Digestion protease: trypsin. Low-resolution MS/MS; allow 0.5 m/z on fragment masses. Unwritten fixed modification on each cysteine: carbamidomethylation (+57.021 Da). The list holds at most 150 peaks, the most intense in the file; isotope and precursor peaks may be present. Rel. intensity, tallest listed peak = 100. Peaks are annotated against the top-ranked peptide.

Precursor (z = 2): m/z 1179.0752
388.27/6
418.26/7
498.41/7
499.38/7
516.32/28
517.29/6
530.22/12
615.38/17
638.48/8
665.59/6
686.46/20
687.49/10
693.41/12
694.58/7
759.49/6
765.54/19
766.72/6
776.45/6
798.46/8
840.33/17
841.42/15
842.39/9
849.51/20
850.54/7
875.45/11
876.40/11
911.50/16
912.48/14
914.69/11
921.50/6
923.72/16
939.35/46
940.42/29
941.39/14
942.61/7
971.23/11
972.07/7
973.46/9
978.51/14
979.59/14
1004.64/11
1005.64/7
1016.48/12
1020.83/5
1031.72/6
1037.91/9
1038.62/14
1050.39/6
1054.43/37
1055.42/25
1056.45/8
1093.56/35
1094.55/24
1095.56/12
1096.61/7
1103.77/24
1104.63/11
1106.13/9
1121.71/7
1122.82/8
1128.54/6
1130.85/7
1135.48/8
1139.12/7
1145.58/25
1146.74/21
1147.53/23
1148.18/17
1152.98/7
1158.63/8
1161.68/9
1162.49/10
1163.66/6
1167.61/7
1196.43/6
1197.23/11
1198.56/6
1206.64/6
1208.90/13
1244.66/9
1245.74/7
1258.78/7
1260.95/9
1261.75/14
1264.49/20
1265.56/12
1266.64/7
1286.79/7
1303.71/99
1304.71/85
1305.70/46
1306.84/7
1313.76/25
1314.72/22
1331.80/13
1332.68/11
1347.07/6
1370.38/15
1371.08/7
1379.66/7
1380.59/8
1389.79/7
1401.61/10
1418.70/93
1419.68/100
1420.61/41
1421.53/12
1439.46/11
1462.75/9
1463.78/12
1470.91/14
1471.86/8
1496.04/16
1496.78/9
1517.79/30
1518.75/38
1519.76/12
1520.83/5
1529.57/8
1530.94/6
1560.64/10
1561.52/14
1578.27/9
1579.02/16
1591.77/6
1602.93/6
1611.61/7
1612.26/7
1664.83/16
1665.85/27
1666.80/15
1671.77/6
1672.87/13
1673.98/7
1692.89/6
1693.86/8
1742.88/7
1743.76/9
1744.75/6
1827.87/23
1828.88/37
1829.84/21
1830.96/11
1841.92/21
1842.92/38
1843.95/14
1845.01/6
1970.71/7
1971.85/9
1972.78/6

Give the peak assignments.
388.27 y3 | 516.32 y4 | 615.38 y5 | 686.46 y6 | 849.51 y7 | 978.51 y8 | 1093.56 y9 | 1206.64 y10 | 1303.71 y11 | 1418.70 y12 | 1517.79 y13 | 759.49 y13^2 | 1664.83 y14 | 1827.87 y15 | 914.69 y15^2 | 971.23 y16^2 | 530.22 b5 | 693.41 b6 | 840.33 b7 | 939.35 b8 | 1054.43 b9 | 1264.49 b11 | 1379.66 b12 | 1671.77 b14 | 1742.88 b15 | 1841.92 b16 | 499.38 y4-NH3 | 921.50 b8-H2O | 911.50 a8 | 517.29 y4 isotope | 687.49 y6 isotope | 694.58 b6 isotope | 850.54 y7 isotope | 940.42 b8 isotope | 1055.42 b9 isotope | 1094.55 y9 isotope | 1265.56 b11 isotope | 1304.71 y11 isotope | 1419.68 y12 isotope | 1743.76 b15 isotope

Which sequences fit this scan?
{"GMEVIYM(+15.99)VDPIDEYAVQQLK": "very high"}

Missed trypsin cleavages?
There are none.

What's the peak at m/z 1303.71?
Identity of m/z 1303.71: y11 - the last 11 residues (PIDEYAVQQLK), charge 1+.